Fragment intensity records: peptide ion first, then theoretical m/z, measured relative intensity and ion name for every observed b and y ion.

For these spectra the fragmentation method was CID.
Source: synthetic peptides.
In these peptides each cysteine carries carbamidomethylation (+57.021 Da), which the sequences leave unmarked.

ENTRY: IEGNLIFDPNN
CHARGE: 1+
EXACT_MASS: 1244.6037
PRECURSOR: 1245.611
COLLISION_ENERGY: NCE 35
Product m/z	I(rel) %	Ion
414.20	2.0	b4
459.18	3.0	y4
527.28	10.0	b5
606.25	11.0	y5
640.37	13.0	b6
719.34	5.0	y6
787.43	10.0	b7
832.42	4.0	y7
902.46	100.0	b8
1003.48	14.0	y9
1113.56	17.0	b10
1132.53	1.0	y10

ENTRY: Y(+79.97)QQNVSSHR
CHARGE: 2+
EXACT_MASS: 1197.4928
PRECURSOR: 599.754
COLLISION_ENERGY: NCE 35
Product m/z	I(rel) %	Ion
175.12	5.0	y1
312.18	8.0	y2
372.10	20.0	b2
399.21	13.0	y3
478.24	14.0	y8^2
486.24	100.0	y4
500.15	5.0	b3
512.70	19.0	b8^2
585.31	53.0	y5
614.20	9.0	b4
699.35	25.0	y6
713.27	31.0	b5
800.30	3.0	b6
827.41	13.0	y7
955.47	4.0	y8
1024.39	7.0	b8

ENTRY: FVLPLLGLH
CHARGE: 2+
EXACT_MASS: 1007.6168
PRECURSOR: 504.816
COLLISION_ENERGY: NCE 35
Product m/z	I(rel) %	Ion
247.14	79.4	b2
325.21	6.4	y6^2
326.18	19.1	y3
360.23	63.5	b3
381.75	50.8	y7^2
431.28	15.9	y8^2
439.27	4.8	y4
649.40	100.0	y6
762.49	69.8	y7
853.55	11.1	b8
861.56	4.8	y8

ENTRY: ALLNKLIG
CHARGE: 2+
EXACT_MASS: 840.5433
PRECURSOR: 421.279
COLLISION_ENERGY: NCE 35
Product m/z	I(rel) %	Ion
185.13	26.0	b2
189.12	12.0	y2
298.21	7.0	b3
327.22	7.0	b6^2
329.22	10.0	y6^2
383.76	100.0	b7^2
385.76	4.0	y7^2
412.26	10.0	b4
430.30	2.0	y4
540.35	6.0	b5
544.35	19.0	y5
653.43	58.0	b6
657.43	69.0	y6
766.52	4.0	b7

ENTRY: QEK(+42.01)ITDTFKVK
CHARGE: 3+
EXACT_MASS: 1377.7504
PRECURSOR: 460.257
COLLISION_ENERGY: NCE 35
Product m/z	I(rel) %	Ion
147.11	2.0	y1
246.18	2.0	y2
258.11	2.0	b2
261.18	2.0	y4^2
311.70	27.0	y5^2
369.21	17.0	y6^2
374.28	14.0	y3
419.74	100.0	y7^2
428.21	2.0	b3
429.71	2.0	b7^2
476.28	37.0	y8^2
503.25	1.0	b8^2
521.34	12.0	y4
541.30	2.0	b4
561.33	24.0	y9^2
616.83	9.0	b10^2
622.39	12.0	y5
625.85	6.0	y10^2
737.42	10.0	y6
757.37	2.0	b6
838.47	3.0	y7

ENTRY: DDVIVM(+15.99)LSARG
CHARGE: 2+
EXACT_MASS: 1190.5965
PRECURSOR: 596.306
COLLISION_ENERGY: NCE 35
Product m/z	I(rel) %	Ion
232.14	2.0	y2
303.18	5.0	y3
330.13	8.0	b3
390.21	6.0	y4
443.21	8.0	b4
481.28	1.0	y9^2
503.29	5.0	y5
538.79	1.0	y10^2
542.28	7.0	b5
558.79	100.0	b10^2
650.33	6.0	y6
689.32	3.0	b6
749.40	14.0	y7
802.40	7.0	b7
862.48	7.0	y8
889.43	6.0	b8
960.47	2.0	b9
961.55	2.0	y9

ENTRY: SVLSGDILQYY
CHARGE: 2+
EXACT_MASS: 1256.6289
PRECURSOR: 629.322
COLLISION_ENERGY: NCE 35
Product m/z	I(rel) %	Ion
182.08	13.0	y1
187.11	2.0	b2
300.19	12.0	b3
345.14	87.0	y2
387.22	8.0	b4
444.25	5.0	b5
473.20	41.0	y3
559.27	27.0	b6
586.29	84.0	y4
672.36	56.0	b7
699.37	23.0	y5
785.44	43.0	b8
814.40	3.0	y6
871.42	11.0	y7
913.50	100.0	b9
958.45	17.0	y8
1071.54	4.0	y9
1076.56	62.0	b10

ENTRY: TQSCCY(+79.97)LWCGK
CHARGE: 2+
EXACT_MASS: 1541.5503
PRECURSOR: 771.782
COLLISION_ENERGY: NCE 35
Product m/z	I(rel) %	Ion
230.11	7.0	b2
317.15	7.0	b3
364.16	23.0	y3
477.18	3.0	b4
533.70	2.0	y7^2
550.24	33.0	y4
613.71	6.0	y8^2
637.21	2.0	b5
657.23	37.0	y9^2
663.33	16.0	y5
721.26	8.0	y10^2
880.24	5.0	b6
906.36	14.0	y6
993.32	14.0	b7
1066.39	24.0	y7
1179.40	14.0	b8
1226.42	52.0	y8
1313.45	100.0	y9
1339.43	11.0	b9
1396.45	4.0	b10

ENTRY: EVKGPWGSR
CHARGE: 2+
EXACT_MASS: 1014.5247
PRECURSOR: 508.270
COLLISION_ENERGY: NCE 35
Product m/z	I(rel) %	Ion
175.12	5.9	y1
319.17	17.7	y3
394.21	70.6	y7^2
414.23	5.9	b4
443.75	88.2	y8^2
602.30	29.4	y5
659.33	100.0	y6
697.37	23.5	b6
754.39	29.4	b7
787.42	11.8	y7
886.49	17.7	y8

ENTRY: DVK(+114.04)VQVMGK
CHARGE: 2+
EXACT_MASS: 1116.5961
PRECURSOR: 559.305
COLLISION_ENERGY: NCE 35
Product m/z	I(rel) %	Ion
204.13	9.0	y2
215.10	3.0	b2
335.17	19.0	y3
342.69	13.0	b5^2
434.24	18.0	y4
452.26	100.0	y7^2
457.24	37.0	b3
501.79	60.0	y8^2
661.37	56.0	y6
684.37	7.0	b5
783.44	12.0	b6
903.51	16.0	y7
914.48	12.0	b7
971.50	3.0	b8

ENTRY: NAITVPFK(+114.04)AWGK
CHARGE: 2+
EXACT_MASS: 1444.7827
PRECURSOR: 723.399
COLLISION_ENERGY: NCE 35
Product m/z	I(rel) %	Ion
299.17	8.0	b3
390.21	6.0	y3
400.22	12.0	b4
461.25	6.0	y4
474.26	3.0	y7^2
499.29	4.0	b5
528.80	3.0	b9^2
574.32	5.0	y9^2
596.34	2.0	b6
621.84	2.0	b10^2
630.86	14.0	y10^2
703.39	6.0	y5
850.46	3.0	y6
947.51	100.0	y7
985.55	2.0	b8
1046.58	15.0	y8
1056.58	2.0	b9
1147.63	28.0	y9
1242.66	3.0	b10
1299.68	2.0	b11

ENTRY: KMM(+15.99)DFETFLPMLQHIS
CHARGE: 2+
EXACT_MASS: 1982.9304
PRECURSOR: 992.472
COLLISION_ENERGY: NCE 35
Product m/z	I(rel) %	Ion
356.19	5.0	y3
407.18	1.0	b3
484.25	2.0	y4
522.21	6.0	b4
580.26	2.0	b9^2
597.34	4.0	y5
669.27	3.0	b5
728.38	2.0	y6
731.87	1.0	y12^2
750.85	1.0	b12^2
789.39	2.0	y13^2
798.32	6.0	b6
814.88	2.0	b13^2
825.43	54.0	y7
862.90	4.0	y14^2
883.41	56.0	b14^2
899.36	6.0	b7
928.42	4.0	y15^2
938.51	15.0	y8
939.95	100.0	b15^2
1046.43	11.0	b8
1085.58	5.0	y9
1159.52	42.0	b9
1186.63	9.0	y10
1256.57	2.0	b10
1315.67	4.0	y11
1387.61	4.0	b11
1462.74	8.0	y12
1500.69	6.0	b12
1577.77	2.0	y13
1628.75	11.0	b13

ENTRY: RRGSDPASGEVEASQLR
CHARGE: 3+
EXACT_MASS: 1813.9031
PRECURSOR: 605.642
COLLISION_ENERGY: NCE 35
Product m/z	I(rel) %	Ion
229.14	2.0	b4^2
286.65	100.0	b5^2
370.23	1.0	b3
414.21	1.0	b8^2
416.26	2.0	y3
442.72	2.0	b9^2
457.26	2.0	b4
503.29	2.0	y4
507.24	8.0	b10^2
556.78	3.0	b11^2
572.29	8.0	b5
573.79	4.0	y11^2
574.33	8.0	y5
621.30	3.0	b12^2
622.32	6.0	y12^2
656.82	2.0	b13^2
700.33	2.0	b14^2
703.37	7.0	y6
723.35	2.0	y14^2
764.36	4.0	b15^2
802.44	5.0	y7
820.90	3.0	b16^2
988.51	1.0	y9
1013.48	3.0	b10
1075.54	2.0	y10
1243.63	39.0	y12